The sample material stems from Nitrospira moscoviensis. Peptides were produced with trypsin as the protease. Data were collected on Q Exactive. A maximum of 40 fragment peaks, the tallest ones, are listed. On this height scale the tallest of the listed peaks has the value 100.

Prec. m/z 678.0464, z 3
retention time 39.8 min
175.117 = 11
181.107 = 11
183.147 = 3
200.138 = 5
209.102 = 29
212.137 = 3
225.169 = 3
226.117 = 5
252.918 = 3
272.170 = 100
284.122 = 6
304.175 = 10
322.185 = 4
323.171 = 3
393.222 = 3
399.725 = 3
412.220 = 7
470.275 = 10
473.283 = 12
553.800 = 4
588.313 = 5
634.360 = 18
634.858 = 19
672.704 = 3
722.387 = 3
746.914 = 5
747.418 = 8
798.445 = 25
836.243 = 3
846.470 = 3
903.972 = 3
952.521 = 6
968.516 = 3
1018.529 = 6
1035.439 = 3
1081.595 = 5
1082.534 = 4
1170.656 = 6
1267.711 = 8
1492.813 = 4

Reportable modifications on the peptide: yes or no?
Negative.

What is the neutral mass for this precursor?
(m/z − 1.00728) × 3 = 2031.117 Da.

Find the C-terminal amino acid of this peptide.
The residue is arginine (R).

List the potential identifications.
KPDAKPQPPFKPIDALNR (99%)

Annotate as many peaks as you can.
y1 (175.117); y4 (473.283); y5 (588.313); y7 (798.445); y7^2+ (399.725); y10 (1170.656); y11 (1267.711); y11^2+ (634.360); y13 (1492.813); y13^2+ (746.914); y15^2+ (846.470); y17^2+ (952.521); b4 (412.220); b10^2+ (553.800); b3-H2O (323.171); b7-H2O (747.418); int(PDA) (284.122); int(PPFK) (470.275); y11^2+ isotope (634.858)

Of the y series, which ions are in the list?
y1, y4, y5, y7, y10, y11, y13, y15 and y17.

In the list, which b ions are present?
b4 and b10.